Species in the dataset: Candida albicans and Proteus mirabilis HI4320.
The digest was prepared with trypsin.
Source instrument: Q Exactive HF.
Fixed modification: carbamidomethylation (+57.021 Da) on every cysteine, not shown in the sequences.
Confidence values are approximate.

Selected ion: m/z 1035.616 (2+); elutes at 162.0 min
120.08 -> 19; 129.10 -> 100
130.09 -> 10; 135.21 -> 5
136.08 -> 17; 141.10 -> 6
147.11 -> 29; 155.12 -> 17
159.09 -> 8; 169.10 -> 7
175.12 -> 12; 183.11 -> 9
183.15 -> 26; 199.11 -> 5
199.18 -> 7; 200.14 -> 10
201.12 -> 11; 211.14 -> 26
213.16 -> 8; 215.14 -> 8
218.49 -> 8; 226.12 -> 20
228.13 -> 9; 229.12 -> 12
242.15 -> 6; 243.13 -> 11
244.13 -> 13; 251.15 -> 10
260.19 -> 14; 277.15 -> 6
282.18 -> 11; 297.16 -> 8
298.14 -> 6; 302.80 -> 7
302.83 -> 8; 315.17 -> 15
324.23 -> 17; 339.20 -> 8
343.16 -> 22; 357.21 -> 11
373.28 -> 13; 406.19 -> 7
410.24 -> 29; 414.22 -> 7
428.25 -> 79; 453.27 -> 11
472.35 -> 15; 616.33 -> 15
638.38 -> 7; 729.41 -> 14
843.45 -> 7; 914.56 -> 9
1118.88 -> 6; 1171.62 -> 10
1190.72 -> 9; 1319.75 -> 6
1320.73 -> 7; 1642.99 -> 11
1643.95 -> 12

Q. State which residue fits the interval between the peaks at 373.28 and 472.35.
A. Taking the difference yields 99.07, in agreement with valine (V), residue mass 99.07.

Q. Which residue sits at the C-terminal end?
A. K, that is, lysine.

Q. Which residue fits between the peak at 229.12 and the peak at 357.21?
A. Between the peaks lies a gap of 128.09, matching lysine (K), for which the residue mass is 128.09.

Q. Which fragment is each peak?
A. 129.10 -> y1-H2O | 130.09 -> y1-NH3 | 136.08 -> imm. Y | 147.11 -> y1 | 201.12 -> a2 | 229.12 -> b2 | 260.19 -> y2 | 282.18 -> internal API | 315.17 -> internal DKA | 324.23 -> internal PII | 339.20 -> b3-H2O | 357.21 -> b3 | 373.28 -> y3 | 406.19 -> internal IEY | 410.24 -> b4-H2O | 428.25 -> b4 | 453.27 -> internal PIIE | 472.35 -> y4 | 616.33 -> internal PIIEY | 638.38 -> b6 | 914.56 -> y8 | 1190.72 -> y10 | 1319.75 -> y11 | 1642.99 -> y14

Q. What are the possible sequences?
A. LDKAPIIEYLQSNIVLLK - 99%